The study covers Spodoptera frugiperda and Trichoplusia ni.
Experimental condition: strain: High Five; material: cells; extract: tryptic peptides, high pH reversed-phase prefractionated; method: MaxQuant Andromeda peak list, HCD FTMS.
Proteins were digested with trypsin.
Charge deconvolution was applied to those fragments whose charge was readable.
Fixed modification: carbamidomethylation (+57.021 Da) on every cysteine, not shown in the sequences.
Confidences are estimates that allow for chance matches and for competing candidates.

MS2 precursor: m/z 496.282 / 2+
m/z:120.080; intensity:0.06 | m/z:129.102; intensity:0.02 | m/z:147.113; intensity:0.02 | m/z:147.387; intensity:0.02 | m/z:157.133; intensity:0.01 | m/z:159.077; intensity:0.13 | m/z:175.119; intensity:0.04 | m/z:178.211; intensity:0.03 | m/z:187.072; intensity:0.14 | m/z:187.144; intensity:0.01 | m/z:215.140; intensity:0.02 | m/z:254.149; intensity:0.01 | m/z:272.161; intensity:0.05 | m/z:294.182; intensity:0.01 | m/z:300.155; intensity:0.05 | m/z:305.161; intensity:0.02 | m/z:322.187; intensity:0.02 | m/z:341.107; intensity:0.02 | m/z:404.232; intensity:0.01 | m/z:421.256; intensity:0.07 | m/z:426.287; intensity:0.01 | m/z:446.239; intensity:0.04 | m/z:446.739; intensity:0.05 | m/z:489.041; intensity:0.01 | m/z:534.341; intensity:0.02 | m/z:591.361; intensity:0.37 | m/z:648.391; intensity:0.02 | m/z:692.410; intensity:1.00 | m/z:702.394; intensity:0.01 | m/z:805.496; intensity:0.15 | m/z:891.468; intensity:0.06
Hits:
1. DAITGLVFR (high)
Mods: none
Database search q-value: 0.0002
Protein: U3 small nucleolar RNA-interacting protein 2 (LOC113492116, A0A7E5VAB7)
Protein's organism: Trichoplusia ni
Observed mass: 990.549 Da
Peak annotations:
120.08 → immonium F
159.08 → a2
175.12 → y1
187.07 → b2
187.14 → internal-IT-CO
215.14 → internal-IT
272.16 → a3
300.16 → b3
305.16 → y2-NH3
322.19 → y2
404.23 → y3-NH3
421.26 → y3
534.34 → y4
591.36 → y5
692.41 → y6
805.50 → y7